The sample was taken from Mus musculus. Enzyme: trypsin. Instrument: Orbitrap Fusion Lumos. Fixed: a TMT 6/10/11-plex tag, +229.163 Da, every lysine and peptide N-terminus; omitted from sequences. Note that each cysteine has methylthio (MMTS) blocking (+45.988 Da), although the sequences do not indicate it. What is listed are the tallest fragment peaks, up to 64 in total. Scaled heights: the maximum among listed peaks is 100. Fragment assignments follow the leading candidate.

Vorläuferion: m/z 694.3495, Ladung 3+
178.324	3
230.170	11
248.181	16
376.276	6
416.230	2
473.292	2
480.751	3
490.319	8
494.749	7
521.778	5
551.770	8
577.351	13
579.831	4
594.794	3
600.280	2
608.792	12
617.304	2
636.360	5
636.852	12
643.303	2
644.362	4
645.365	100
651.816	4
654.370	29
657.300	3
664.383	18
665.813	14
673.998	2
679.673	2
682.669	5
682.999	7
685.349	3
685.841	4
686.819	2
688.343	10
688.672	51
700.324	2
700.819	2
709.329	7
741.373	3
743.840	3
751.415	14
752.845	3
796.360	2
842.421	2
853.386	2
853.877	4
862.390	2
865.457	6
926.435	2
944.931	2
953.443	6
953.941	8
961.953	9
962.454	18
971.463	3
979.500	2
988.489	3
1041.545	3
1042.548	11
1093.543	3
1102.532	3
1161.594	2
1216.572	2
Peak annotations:
ion	m/z
tag ion	230.170
y1+	376.276
y2-NH3+	473.292
y2+	490.319
b6++	494.749
b7++	551.770
y3+	577.351
b8-NH3++	600.280
b8++	608.792
b3+	644.362
b9-NH3++	657.300
y4+	664.383
b9++	665.813
prec-H2O+++	688.343
prec-NH3+++	688.672
b10-H2O++	700.324
b10-NH3++	700.819
b10++	709.329
b4-NH3+	741.373
b11-H2O++	743.840
y5+	751.415
b11++	752.845
b12++	796.360
b5-NH3+	842.421
b13++	853.386
y6+	865.457
b6-NH3+	971.463
y7+	979.500
b6+	988.489
y8+	1093.543
b7+	1102.532
b8+	1216.572
Candidate peptides:
1. ERENTENNNSSSNK	confident, 98%
Modified residues: only the fixed ones
Theoretical neutral mass: 2080.0187 Da
Matched intensity: 45%
Observed mass: 2080.027 Da